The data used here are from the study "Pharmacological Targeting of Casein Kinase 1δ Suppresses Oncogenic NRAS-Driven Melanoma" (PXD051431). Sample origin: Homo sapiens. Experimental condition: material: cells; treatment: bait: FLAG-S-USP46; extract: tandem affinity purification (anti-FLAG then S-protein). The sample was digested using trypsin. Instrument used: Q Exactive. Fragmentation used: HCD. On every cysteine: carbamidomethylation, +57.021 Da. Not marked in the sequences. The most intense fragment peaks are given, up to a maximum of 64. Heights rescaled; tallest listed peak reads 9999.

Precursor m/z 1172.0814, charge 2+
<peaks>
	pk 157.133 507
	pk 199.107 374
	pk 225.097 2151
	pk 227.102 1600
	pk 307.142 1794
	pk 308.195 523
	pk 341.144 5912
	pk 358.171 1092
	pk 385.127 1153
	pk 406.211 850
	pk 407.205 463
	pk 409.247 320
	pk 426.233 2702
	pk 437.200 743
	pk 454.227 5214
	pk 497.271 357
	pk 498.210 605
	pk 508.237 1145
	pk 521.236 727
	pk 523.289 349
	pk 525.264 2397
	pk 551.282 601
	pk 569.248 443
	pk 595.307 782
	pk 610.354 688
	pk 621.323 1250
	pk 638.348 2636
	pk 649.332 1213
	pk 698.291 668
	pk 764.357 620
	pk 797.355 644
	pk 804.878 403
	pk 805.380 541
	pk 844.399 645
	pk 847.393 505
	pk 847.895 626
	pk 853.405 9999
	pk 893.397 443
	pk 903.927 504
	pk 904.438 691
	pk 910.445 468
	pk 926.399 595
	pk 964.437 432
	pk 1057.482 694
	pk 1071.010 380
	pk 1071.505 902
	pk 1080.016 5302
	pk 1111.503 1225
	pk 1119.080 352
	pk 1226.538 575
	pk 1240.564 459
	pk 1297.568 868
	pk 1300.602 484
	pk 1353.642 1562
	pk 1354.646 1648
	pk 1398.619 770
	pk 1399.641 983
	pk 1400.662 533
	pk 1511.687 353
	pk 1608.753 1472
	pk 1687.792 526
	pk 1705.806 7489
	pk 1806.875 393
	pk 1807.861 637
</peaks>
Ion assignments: {"307.142": "y2", "406.211": "y3", "521.236": "y4", "649.332": "y5", "764.357": "y6", "893.397": "y7", "964.437": "y8", "1111.503": "y9", "1226.538": "y10", "1297.568": "y11", "1398.619": "y12", "1511.687": "y13", "1608.753": "y14", "804.878": "y14++", "1705.806": "y15", "853.405": "y15++", "1080.016": "y19++", "525.264": "b5", "638.348": "b6", "1687.792": "y15-H2O", "844.399": "y15-H2O++", "1071.010": "y19-H2O++", "1071.505": "y19-NH3++", "508.237": "b5-NH3", "621.323": "b6-NH3", "157.133": "a2", "497.271": "a5", "610.354": "a6", "199.107": "int PE-CO", "227.102": "int PE", "308.195": "int LPP", "341.144": "int PEN", "454.227": "int IPEN", "551.282": "int PENLP", "595.307": "int PPLTAD", "805.380": "y14++ M+1"}
Top candidate: AIPENLPPLTADFAEDKDVCK
Estimated confidence: 0.99
PTMs: only the fixed ones
Formula: C103H163N25O35S
Precursor error: +0.8 ppm
Share of listed intensity explained: 73%
Bonds covered: 16 of 20
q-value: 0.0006
Protein: Albumin (ALB, P02769)
Position in protein: 320-340
Termini: one end was not made by the enzyme
Order not shown by the fragments: A1-I2, P3-N5, C20-K21